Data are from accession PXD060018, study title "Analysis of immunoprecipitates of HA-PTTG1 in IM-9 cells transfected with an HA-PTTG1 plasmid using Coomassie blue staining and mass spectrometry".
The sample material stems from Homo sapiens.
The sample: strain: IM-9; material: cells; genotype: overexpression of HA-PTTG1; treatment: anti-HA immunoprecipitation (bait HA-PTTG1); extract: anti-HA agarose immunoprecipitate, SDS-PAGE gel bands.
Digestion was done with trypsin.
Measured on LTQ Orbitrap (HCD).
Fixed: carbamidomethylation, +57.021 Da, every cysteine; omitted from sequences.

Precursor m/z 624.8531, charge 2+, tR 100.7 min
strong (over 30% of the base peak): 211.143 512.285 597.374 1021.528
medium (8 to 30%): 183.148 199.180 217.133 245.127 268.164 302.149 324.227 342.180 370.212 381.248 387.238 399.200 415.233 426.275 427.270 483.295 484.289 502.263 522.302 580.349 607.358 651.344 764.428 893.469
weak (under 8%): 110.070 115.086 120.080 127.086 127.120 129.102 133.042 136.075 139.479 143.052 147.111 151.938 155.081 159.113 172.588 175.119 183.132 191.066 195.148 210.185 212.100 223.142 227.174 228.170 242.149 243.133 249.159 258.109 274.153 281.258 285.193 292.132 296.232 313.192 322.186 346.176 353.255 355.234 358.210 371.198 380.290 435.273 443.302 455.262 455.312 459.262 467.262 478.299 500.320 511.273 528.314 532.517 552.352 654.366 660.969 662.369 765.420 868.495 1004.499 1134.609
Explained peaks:
- immonium F, 120.080
- y1+, 175.119
- a2+, 199.180
- b2+, 227.174
- y2+, 322.186
- b3+, 355.234
- y3+, 435.273
- y8-H2O++, 502.263
- y8++, 511.273
- y4+, 522.302
- y5+, 651.344
- y6+, 764.428
- y7+, 893.469
- y8-NH3+, 1004.499
- y8+, 1021.528
- y9+, 1134.609
Peptide candidates:
1. IIQELESLFR with an M+1 precursor (confidence 90%)
2. KVQQLM[+15.9949]TKEK (confidence 5%)
The evidence is split between these peptides.
Monoisotopic mass: 1246.6921 Da
Cleavages seen: 9 of 9
Order not fixed by the main ion series: none